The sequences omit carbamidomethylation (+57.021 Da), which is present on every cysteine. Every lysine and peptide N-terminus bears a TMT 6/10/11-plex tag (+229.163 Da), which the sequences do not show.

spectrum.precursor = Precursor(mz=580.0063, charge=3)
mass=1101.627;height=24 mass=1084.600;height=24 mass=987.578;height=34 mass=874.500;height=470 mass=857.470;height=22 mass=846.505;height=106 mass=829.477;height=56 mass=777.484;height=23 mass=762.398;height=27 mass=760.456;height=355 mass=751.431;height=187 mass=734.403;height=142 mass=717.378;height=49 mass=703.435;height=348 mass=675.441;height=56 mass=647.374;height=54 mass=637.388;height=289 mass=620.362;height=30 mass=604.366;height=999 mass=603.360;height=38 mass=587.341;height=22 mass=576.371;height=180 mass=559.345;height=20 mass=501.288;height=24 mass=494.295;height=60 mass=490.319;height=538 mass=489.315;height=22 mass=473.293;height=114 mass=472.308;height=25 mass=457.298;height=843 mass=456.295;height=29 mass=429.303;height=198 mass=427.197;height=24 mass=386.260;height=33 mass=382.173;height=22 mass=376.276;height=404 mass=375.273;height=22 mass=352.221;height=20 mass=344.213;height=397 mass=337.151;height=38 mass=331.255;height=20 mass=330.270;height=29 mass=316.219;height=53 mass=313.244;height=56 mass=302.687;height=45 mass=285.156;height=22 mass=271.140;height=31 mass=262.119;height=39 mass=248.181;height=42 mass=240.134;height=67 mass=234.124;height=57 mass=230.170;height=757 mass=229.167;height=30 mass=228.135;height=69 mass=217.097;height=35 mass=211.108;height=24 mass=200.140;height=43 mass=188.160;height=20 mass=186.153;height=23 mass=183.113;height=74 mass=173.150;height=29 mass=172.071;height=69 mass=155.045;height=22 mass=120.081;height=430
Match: NLFVGNLNFNK
Assignment confidence: near certain, 99%
Mods: only the fixed ones
Precursor mass error: -0.5 ppm
Explained intensity: 87%
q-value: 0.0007
Protein's organism: Homo sapiens
Peptide ends: one end was not made by the enzyme
Fragment annotation:
mass=1101.627;height=24 [b8] mass=1084.600;height=24 [b8-NH3] mass=987.578;height=34 [b7] mass=874.500;height=470 [b6] mass=857.470;height=22 [b6-NH3] mass=846.505;height=106 [a6] mass=829.477;height=56 [?] mass=777.484;height=23 [?] mass=762.398;height=27 [?] mass=760.456;height=355 [b5] mass=751.431;height=187 [y4] mass=734.403;height=142 [y4-NH3] mass=717.378;height=49 [?] mass=703.435;height=348 [b4] mass=675.441;height=56 [a4] mass=647.374;height=54 [?] mass=637.388;height=289 [y3] mass=620.362;height=30 [y3-NH3] mass=604.366;height=999 [b3] mass=603.360;height=38 [?] mass=587.341;height=22 [b3-NH3] mass=576.371;height=180 [a3] mass=559.345;height=20 [?] mass=501.288;height=24 [?] mass=494.295;height=60 [?] mass=490.319;height=538 [y2] mass=489.315;height=22 [?] mass=473.293;height=114 [y2-NH3] mass=472.308;height=25 [y2-H2O] mass=457.298;height=843 [b2] mass=456.295;height=29 [?] mass=429.303;height=198 [a2] mass=427.197;height=24 [?] mass=386.260;height=33 [?] mass=382.173;height=22 [?] mass=376.276;height=404 [y1] mass=375.273;height=22 [?] mass=352.221;height=20 [?] mass=344.213;height=397 [b1] mass=337.151;height=38 [?] mass=331.255;height=20 [?] mass=330.270;height=29 [?] mass=316.219;height=53 [a1] mass=313.244;height=56 [?] mass=302.687;height=45 [?] mass=285.156;height=22 [GNL internal] mass=271.140;height=31 [VGN internal] mass=262.119;height=39 [NF internal] mass=248.181;height=42 [?] mass=240.134;height=67 [?] mass=234.124;height=57 [NF-CO internal] mass=230.170;height=757 [tag ion] mass=229.167;height=30 [?] mass=228.135;height=69 [NL internal] mass=217.097;height=35 [?] mass=211.108;height=24 [?] mass=200.140;height=43 [NL-CO internal] mass=188.160;height=20 [?] mass=186.153;height=23 [?] mass=183.113;height=74 [?] mass=173.150;height=29 [?] mass=172.071;height=69 [GN internal] mass=155.045;height=22 [?] mass=120.081;height=430 [Imm-F]

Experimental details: The origin of the sample is Homo sapiens. Sample conditions: material: lung tissue; clinical group: never-smoker lung adenocarcinoma without EGFR or ALK alteration; extract: tryptic peptides, high-pH reversed-phase fraction, global proteome; fraction: 5. The proteins underwent trypsin digestion. Setup: Q Exactive, HCD.